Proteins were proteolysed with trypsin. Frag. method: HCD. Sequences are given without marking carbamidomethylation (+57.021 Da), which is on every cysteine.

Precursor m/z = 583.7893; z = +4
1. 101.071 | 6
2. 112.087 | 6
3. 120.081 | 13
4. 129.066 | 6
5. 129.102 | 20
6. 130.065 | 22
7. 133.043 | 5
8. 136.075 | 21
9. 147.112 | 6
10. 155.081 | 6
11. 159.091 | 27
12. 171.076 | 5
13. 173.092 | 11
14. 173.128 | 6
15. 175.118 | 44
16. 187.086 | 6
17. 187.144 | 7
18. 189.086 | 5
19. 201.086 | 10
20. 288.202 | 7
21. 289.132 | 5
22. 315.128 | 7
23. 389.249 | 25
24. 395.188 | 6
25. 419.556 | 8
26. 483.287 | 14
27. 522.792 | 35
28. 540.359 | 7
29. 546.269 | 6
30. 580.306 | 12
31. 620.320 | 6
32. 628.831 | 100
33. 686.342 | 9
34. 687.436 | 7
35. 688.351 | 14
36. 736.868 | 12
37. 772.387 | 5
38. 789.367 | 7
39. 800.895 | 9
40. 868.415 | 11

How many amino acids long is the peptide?
Its length is 21 residues.

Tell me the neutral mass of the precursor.
By the relation M = (m/z − 1.00728) × 4, M is 2331.128 Da.

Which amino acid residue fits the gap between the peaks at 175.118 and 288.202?
The distance between the peaks is 113.084, which fits the residue mass of leucine or isoleucine (L/I), 113.084.

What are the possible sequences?
CKVTGWGATDPDSLRPSDTLR - 99%

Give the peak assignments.
101.071 internal GA-CO | 112.087 Imm-R-NH3 | 129.066 internal GA | 133.043 a1 | 155.081 internal AT-H2O | 159.091 Imm-W | 173.092 internal AT | 175.118 y1 | 288.202 y2 | 289.132 b2 | 389.249 y3 | 395.188 b7 2+ | 419.556 y11 3+ | 522.792 y9 2+ | 546.269 b5 | 580.306 y10 2+ | 620.320 y11-NH3 2+ | 628.831 y11 2+ | 686.342 y12 2+ | 736.868 y13 2+ | 772.387 y14 2+ | 789.367 b7 | 800.895 y15 2+

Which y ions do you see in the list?
y1, y2, y3, y9, y10, y11, y12, y13, y14 and y15.

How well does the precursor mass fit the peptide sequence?
Theoretical m/z = 583.7892, thus error = +0.2 ppm.

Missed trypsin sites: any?
1 altogether: after K2.

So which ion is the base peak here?
mz=628.831; ion=y11 2+; description=the last 11 residues (PDSLRPSDTLR), charge 2+